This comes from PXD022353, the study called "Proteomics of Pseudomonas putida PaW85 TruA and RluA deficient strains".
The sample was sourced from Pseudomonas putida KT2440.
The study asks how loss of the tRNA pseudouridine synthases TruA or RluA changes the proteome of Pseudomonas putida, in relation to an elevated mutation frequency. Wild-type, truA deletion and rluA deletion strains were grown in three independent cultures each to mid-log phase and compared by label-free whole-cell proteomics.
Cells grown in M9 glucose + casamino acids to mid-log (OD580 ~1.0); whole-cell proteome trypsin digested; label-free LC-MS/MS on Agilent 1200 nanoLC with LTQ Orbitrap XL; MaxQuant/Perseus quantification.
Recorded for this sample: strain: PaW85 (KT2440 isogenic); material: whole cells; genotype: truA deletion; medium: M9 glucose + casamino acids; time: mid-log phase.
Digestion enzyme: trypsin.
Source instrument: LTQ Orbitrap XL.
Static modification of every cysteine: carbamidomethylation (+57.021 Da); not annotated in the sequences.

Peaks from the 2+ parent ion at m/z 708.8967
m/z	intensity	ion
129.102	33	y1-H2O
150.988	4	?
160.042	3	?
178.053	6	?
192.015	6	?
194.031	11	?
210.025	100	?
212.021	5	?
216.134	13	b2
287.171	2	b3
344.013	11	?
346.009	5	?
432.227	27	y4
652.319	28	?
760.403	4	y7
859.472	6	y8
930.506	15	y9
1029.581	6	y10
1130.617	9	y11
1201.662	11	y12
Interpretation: SKATVAVQSLPGMK (0.99)
Modifications: none; Elemental formula: C61H109N17O19S; Calculated monoisotopic mass: 1415.7806 Da; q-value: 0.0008; From protein: High-affinity zinc uptake system protein ZnuA (PP_0120, Q88RK9); Protein positions: 91-104; Protein's organism: Pseudomonas putida; Stretches of unproven order: S1-K2, Q8-L10, P11-K14